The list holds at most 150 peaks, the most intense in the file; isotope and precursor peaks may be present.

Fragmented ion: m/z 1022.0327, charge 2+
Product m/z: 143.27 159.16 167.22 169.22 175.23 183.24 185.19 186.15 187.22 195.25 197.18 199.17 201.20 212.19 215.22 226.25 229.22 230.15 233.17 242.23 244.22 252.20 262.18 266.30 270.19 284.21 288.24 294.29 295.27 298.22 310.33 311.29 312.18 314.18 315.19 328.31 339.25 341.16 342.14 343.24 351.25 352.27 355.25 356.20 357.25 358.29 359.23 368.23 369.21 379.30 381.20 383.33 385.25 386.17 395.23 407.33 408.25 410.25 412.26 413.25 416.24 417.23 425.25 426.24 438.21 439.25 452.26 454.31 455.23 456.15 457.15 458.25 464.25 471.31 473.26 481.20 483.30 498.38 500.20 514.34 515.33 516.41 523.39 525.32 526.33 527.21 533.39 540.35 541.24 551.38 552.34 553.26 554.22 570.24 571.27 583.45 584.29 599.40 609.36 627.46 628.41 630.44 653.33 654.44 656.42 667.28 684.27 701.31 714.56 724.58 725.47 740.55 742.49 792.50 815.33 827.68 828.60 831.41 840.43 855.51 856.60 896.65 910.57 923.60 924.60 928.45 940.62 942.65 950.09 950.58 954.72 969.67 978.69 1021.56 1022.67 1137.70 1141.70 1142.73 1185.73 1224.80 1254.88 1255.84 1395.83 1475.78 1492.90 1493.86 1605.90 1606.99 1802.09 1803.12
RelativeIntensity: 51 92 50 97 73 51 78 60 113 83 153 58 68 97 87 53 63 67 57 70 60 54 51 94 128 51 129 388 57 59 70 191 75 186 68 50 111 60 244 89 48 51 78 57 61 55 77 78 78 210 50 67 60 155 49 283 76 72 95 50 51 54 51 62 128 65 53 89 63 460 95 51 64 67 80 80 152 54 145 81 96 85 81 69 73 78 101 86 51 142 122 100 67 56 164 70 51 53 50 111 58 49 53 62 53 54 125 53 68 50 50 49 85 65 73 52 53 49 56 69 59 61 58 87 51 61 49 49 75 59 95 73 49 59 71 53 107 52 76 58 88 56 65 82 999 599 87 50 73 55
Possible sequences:
  GSPPVIPGNSTLMFEVELR 0.99
Mods: none
Formula: C91H147N23O28S
Calculated mass: 2042.0507 Da
Mass error: +0.1 ppm
Matched intensity: 28%
Backbone bonds with an ion: 13 of 18
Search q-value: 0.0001
From protein: peptidylprolyl isomerase (LOC725976, A0A7M7INY7)
Residues: 333-351
Observed mass: 2042.051 Da
Stretches of unproven order: G1-S2, G8-S10, T11-L12, F14-E15
Fragment assignments: 175.23 is y_1, 242.23 is b_3, 270.19 is y_2-H2O, 288.24 is y_2, 311.29 is a_4, 339.25 is b_4, 410.25 is a_5, 417.23 is y_3, 438.21 is b_5, 498.38 is y_4-H2O, 516.41 is y_4, 523.39 is a_6, 533.39 is b_6-H2O, 551.38 is b_6, 627.46 is y_5-H2O, 630.44 is b_7-H2O, 792.50 is y_6, 923.60 is y_7, 924.60 is y_7+i, 950.09 is y_17²⁺, 1137.70 is y_9, 1395.83 is y_12, 1475.78 is y_13-NH3, 1492.90 is y_13, 1493.86 is y_13+i, 1605.90 is y_14, 1606.99 is y_14+i, 1802.09 is y_16, 1803.12 is y_16+i

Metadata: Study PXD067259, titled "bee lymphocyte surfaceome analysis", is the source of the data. Sampled organism(s): Apis mellifera. The sample: material: hemocytes; extract: cell-surface tryptic shaving peptides. The digesting enzyme was trypsin. Fragmentation: HCD; instrument: Orbitrap Exploris 240. Fragment tolerance: 0.5 m/z.